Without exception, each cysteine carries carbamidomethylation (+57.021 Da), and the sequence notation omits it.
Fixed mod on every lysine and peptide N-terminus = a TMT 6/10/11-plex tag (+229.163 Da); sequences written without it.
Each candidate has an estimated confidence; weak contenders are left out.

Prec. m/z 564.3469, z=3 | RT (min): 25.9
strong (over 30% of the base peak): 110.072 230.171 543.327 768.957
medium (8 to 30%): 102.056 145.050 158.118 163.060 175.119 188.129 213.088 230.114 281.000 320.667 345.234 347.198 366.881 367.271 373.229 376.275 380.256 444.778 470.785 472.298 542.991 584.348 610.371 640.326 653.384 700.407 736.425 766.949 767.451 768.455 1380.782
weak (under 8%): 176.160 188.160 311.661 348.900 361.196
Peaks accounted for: 376.275 [y1]; 367.271 [y2^2]; 610.371 [y6^2]; 373.229 [b1]; 472.298 [b2]; 700.407 [b4]; 345.234 [a1]; 102.056 [E immonium]; 230.171 [whole tag]
Match: E(+14.02)VVEEEKK
Confidence in the match: 40%

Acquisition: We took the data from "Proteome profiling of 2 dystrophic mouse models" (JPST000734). Sample from Mus musculus. Cleaved with trypsin. The spectra come from Q Exactive, and fragmentation was by HCD.